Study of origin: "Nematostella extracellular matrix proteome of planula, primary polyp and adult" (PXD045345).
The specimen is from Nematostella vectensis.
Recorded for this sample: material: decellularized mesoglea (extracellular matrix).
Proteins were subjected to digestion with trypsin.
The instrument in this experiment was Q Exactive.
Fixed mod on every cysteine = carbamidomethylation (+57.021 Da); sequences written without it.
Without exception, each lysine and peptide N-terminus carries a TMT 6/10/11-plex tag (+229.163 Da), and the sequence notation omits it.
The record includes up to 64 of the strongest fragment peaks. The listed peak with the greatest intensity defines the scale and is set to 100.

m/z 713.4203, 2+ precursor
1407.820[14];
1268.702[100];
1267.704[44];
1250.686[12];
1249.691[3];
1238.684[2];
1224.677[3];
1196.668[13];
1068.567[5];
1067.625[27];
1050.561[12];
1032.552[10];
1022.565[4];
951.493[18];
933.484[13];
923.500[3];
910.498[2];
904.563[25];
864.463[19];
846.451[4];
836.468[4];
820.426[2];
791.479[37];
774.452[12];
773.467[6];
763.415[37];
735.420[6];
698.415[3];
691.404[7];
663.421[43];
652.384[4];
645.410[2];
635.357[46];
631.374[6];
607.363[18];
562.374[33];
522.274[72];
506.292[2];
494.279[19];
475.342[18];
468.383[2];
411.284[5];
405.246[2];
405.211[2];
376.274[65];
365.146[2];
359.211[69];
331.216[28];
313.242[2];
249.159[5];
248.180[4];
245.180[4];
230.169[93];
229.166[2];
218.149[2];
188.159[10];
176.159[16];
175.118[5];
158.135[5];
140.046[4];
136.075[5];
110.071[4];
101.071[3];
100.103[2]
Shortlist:
1. EYIQTSVK (confidence 99%)
Chemical formula: C59[13C]8H110N12[15N]2O19
Calculated mass: 1424.8281 Da
Cleavages seen: 7 of 7
Organism: Nematostella vectensis
Annotation: 101.07 -> imm. Q, 136.08 -> imm. Y, 230.17 -> cleaved tag, 331.22 -> a1, 359.21 -> b1, 376.27 -> y1, 405.21 -> int YIQ, 475.34 -> y2, 494.28 -> a2, 522.27 -> b2, 562.37 -> y3, 607.36 -> a3, 635.36 -> b3, 645.41 -> y4-18, 663.42 -> y4, 735.42 -> a4, 763.42 -> b4, 773.47 -> y5-18, 774.45 -> y5-17, 791.48 -> y5, 836.47 -> a5, 846.45 -> b5-18, 864.46 -> b5, 904.56 -> y6, 923.50 -> a6, 933.48 -> b6-18, 951.49 -> b6, 1022.57 -> a7, 1032.55 -> b7-18, 1050.56 -> b7, 1067.63 -> y7